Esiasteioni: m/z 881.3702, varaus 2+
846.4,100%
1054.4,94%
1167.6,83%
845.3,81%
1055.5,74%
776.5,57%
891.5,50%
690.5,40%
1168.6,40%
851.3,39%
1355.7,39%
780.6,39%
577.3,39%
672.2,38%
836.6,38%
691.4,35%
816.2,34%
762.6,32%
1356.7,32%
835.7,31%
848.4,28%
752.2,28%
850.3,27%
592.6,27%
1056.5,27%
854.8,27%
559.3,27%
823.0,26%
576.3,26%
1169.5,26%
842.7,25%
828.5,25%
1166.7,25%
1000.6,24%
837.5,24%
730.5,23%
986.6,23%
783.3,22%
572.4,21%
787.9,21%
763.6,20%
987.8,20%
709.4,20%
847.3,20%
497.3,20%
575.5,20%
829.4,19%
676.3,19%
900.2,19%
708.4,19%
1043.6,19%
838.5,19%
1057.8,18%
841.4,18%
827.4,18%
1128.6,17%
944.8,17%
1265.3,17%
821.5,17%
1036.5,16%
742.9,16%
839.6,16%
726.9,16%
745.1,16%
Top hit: TTGFGMIYDSLDY[+79.9663]AK
Match confidence: 0.99
Mods: phosphorylation on Y13
Monoisotopic mass: 1760.7369 Da
Precursor error: -6.2 ppm
Share of listed intensity explained: 37%
Bonds covered: 8 of 14
Protein match: Small ribosomal subunit protein eS24 (RPS24, P62847)
Location: 69-83
Species: Homo sapiens
Order taken from the database: G5-M6, S10-L11, D12-K15
Peak labels:
559.3: y4-NH3
576.3: y4
577.3: b6-H2O
690.5: b7-H2O
708.4: b7
752.2: y12 2+
776.5: y6
780.6: y13 2+
891.5: y7
986.6: b9
1036.5: y8-H2O
1054.4: y8
1055.5: y8 13C
1167.6: y9
1168.6: y9 13C
1355.7: y11
1356.7: y11 13C

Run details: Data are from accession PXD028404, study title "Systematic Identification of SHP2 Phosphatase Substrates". Sampled organism(s): Homo sapiens. EGF-stimulated HEK293 cells; tryptic digestion; phosphopeptides enriched by PolyMAC after immunoprecipitation, or by PT66 pY antibody plus PolyMAC for global analysis; LC-MS/MS on LTQ Orbitrap Velos; Proteome Discoverer 2.2. Sample details: strain: HEK293 SHP2 knockout; material: cells; genotype: SHP2 C459S/D425A substrate-trapping mutant; treatment: EGF; extract: global, PT66 phosphotyrosine antibody and PolyMAC enrichment. Digestion of the proteins employed trypsin. Instrument: LTQ Orbitrap Velos; fragmentation: CID. Low-resolution MS/MS; allow 0.5 m/z on fragment masses.